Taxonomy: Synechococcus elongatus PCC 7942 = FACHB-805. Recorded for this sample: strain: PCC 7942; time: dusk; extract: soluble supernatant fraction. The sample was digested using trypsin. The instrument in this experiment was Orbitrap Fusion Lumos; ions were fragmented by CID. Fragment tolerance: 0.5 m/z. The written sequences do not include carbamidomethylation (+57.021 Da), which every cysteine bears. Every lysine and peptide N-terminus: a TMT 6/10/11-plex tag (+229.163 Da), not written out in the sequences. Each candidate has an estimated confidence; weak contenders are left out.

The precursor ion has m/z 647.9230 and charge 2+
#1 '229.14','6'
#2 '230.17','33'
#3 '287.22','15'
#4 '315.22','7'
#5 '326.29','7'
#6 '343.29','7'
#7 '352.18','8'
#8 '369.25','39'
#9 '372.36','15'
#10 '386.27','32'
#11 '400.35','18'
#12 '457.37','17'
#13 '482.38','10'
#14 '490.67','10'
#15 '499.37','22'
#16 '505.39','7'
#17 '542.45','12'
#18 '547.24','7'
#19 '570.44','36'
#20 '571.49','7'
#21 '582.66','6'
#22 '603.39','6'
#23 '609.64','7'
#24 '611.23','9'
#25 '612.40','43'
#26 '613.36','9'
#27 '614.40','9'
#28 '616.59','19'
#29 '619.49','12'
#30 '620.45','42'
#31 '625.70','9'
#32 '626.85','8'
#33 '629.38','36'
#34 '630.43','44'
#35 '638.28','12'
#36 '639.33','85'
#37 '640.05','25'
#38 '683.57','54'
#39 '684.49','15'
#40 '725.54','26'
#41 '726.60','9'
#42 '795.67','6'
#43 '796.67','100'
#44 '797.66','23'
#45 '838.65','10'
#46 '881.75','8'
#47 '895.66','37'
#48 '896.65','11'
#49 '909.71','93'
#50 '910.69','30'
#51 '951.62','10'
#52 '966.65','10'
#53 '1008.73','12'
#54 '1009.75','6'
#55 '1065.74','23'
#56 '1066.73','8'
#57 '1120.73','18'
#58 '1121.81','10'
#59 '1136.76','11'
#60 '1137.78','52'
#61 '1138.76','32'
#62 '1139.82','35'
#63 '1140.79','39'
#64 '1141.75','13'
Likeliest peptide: GLGLLLLPNR
Estimated confidence: 0.99
Formula: C57[13C]4H108N15[15N]O14
Calculated mass: 1293.8335 Da
Ions assigned: 287.22 b1; 369.25 y3-NH3; 372.36 a2; 386.27 y3; 400.35 b2; 457.37 b3; 482.38 y4-NH3; 499.37 y4; 542.45 a4; 570.44 b4; 571.49 b4 isotope; 612.40 y5; 613.36 y5 isotope; 639.33 p-H2O^2; 683.57 b5; 684.49 b5 isotope; 725.54 y6; 726.60 y6 isotope; 796.67 b6; 797.66 b6 isotope; 838.65 y7; 881.75 a7; 895.66 y8; 896.65 y8 isotope; 909.71 b7; 910.69 b7 isotope; 1008.73 y9; 1009.75 y9 isotope; 1120.73 b9; 1121.81 b9 isotope